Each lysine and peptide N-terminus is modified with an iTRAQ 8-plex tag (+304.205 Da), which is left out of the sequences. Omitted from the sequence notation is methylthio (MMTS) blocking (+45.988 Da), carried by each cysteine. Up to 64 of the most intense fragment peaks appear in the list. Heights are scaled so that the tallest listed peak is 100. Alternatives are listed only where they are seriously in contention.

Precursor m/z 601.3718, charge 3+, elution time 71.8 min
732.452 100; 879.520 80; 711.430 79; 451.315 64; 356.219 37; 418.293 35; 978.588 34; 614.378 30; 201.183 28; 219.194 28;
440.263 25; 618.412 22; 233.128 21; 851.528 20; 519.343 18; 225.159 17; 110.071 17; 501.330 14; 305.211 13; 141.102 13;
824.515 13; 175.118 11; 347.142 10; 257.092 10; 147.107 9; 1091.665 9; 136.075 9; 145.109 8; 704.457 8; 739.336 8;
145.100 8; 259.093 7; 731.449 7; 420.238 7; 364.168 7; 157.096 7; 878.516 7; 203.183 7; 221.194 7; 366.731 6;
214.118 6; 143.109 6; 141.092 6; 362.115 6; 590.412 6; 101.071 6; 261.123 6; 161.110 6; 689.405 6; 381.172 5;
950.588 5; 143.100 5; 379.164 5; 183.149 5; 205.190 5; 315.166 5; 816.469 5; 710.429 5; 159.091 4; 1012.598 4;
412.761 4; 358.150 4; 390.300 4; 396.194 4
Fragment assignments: 451.32 (y1) | 614.38 (y2) | 711.43 (y3) | 356.22 (y3++) | 824.52 (y4) | 412.76 (y4++) | 418.29 (b1) | 519.34 (b2) | 618.41 (b3) | 732.45 (b4) | 879.52 (b5) | 978.59 (b6) | 1091.67 (b7) | 501.33 (b2-H2O) | 390.30 (a1) | 590.41 (a3) | 704.46 (a4) | 851.53 (a5) | 950.59 (a6) | 214.12 (internal VN) | 233.13 (internal PY-CO) | 261.12 (internal PY) | 315.17 (internal TVN) | 136.08 (Imm-Y) | 305.21 (whole tag)
Proposed sequence: LTVNFVLPYK
Match confidence: near certain, 99%
Alternative assignments: none in contention
PTMs: only the fixed ones
Error: -1.5 ppm
Bonds covered: 9 of 9
Residues the ladder does not order: none

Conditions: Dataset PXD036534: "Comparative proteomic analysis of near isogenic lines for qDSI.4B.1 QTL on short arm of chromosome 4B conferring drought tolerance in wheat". Sample source (organism): Triticum aestivum. Recorded for this sample: strain: near-isogenic line pair qDSI.4B.1-8; material: flag leaf; time: 7 days after anthesis; fraction: 8. The proteins underwent trypsin digestion. Note that the instrument was Q Exactive HF.